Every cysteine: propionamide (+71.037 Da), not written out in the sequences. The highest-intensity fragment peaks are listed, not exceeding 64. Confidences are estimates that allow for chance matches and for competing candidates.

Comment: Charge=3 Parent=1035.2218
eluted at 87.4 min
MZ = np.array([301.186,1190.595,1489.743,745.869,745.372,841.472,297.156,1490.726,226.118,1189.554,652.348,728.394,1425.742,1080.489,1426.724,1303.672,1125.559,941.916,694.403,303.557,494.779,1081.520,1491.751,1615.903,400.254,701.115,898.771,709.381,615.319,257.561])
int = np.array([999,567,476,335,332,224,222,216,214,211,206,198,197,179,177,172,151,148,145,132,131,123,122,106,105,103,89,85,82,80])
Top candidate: FPLDAAIIFSDILVVPQALGM(ox)EVTM(ox)VPGK
How sure: 90%
Modified residues: oxidation on M21 and oxidation on M25 | Elemental formula: C143H231N31O41S2 | Theoretical neutral mass: 3102.6385 Da | Precursor error: +1.6 ppm | Cleavages seen: 9 of 28 | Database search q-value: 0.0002 | Protein's organism: Bos taurus | Measured neutral mass: 3102.644 Da
Explained peaks:
* 226.118 = PQ internal
* 297.156 = PQA internal
* 301.186 = y3
* 400.254 = y4
* 615.319 = b6
* 728.394 = b7
* 745.372 = y14(2+)
* 745.869 = y14(2+) M+1
* 841.472 = b8
* 1080.489 = y10
* 1190.595 = b11
* 1303.672 = b12
* 1425.742 = y14-CH4SO
* 1489.743 = y14

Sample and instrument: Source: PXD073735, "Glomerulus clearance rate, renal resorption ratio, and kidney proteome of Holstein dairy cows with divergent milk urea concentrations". The origin of the sample is Bos taurus. Recorded for this sample: strain: German Holstein; material: kidney cortex and medulla; medium: total mixed ration, 15% crude protein. The proteins had been digested by trypsin. Acquisition instrument: Q Exactive HF.